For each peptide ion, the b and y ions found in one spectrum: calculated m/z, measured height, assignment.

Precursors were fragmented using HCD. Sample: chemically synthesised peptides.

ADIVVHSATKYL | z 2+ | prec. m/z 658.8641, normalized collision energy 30
132.102 90 y1
187.071 140 b2
295.165 999 y2
300.155 999 b3
399.224 859 b4
410.222 230 y7++
423.260 210 y3
459.756 200 y8++
498.292 230 b5
509.290 200 y9++
511.785 190 b10++
524.308 80 y4
565.832 360 y10++
593.317 729 b11++
595.345 130 y5
623.346 90 y11++
635.351 300 b6
682.377 300 y6
722.383 170 b7
793.420 230 b8
819.436 729 y7
894.468 490 b9
918.504 470 y8
1017.573 220 y9
1022.563 490 b10
1130.657 50 y10

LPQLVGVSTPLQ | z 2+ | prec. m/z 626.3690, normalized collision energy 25
147.076 809 y1
211.144 100 b2
260.160 70 y2
339.203 110 b3
357.213 999 y3
452.287 70 b4
458.261 80 y4
545.293 130 y5
551.355 220 b5
608.377 150 b6
701.383 110 y7
707.445 340 b7
794.477 100 b8
800.451 20 y8
895.525 300 b9
992.578 20 b10
1105.662 420 b11

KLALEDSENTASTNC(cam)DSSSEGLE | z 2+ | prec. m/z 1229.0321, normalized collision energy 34
148.060 819 y1
242.186 130 b2
261.145 440 y2
313.223 360 b3
318.166 230 y3
426.307 440 b4
447.209 170 y4
534.241 130 y5
555.350 519 b5
586.793 80 b11++
670.377 859 b6
757.409 260 b7
817.870 170 b15++
886.452 539 b8
1000.495 669 b9
1101.542 490 b10
1172.579 999 b11
1259.611 280 b12
1360.659 140 b13
1474.702 80 b14

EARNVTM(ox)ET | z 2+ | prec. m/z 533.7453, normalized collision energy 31
120.066 370 y1
249.108 170 y2
396.144 240 y3
409.695 310 b7++
570.299 609 b5
671.347 699 b6
818.383 999 b7
947.425 260 b8

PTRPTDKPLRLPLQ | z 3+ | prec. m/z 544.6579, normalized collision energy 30
147.076 989 y1
199.108 20 b2
260.160 60 y2
334.672 60 b6++
355.209 70 b3
357.213 40 y3
398.719 380 b7++
418.771 360 y7++
447.246 60 b8++
482.819 90 y8++
503.788 30 b9++
553.309 30 b5
581.838 100 b10++
638.380 130 b11++
639.382 40 y11++
668.336 360 b6
686.907 50 b12++
739.482 110 y6
743.449 999 b13++
767.957 100 y13++
796.431 270 b7
836.535 490 y7